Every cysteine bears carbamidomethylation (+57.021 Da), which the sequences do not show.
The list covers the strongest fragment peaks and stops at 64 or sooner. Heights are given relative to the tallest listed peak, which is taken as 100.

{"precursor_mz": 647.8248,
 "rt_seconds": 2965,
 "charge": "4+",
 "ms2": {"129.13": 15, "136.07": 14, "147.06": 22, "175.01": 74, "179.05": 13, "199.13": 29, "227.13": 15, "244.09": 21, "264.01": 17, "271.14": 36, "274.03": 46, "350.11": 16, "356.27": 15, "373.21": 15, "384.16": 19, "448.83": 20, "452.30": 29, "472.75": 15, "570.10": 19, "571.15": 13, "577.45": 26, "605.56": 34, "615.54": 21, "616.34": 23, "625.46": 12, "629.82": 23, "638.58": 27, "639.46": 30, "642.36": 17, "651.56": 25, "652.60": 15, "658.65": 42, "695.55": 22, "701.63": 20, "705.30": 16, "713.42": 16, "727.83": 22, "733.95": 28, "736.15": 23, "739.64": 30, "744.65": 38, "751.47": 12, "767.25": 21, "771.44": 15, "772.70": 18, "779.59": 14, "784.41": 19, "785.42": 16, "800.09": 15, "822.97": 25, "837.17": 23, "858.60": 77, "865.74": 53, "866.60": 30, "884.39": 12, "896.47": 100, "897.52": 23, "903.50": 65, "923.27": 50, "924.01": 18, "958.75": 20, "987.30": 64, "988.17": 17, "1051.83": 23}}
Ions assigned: 136.07 [immonium Y], 147.06 [a1+], 175.01 [y1+ or b1+], 271.14 [y3-H2O+], 274.03 [b2+], 373.21 [b3+], 384.16 [y4-H2O+], 616.34 [b5+], 638.58 [y6+], 658.65 [y19+++], 739.64 [y21+++], 744.65 [y13++], 751.47 [y7+], 772.70 [y22+++], 837.17 [y15++], 865.74 [y16++], 923.27 [y17++], 958.75 [y18++], 987.30 [y19++], 1051.83 [y20++]
Best hit: [Carbamyl]-MVVNEGADGGQSVYHIHLHVLGGR
ID confidence: moderate
Precursor neutral mass: 2587.270 Da

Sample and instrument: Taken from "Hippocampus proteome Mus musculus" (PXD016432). Derived from Mus musculus. The proteins had been digested by trypsin. Spectra from Orbitrap Fusion ETD, fragmentation method HCD. The fragment scans are low resolution (about ±0.5 m/z).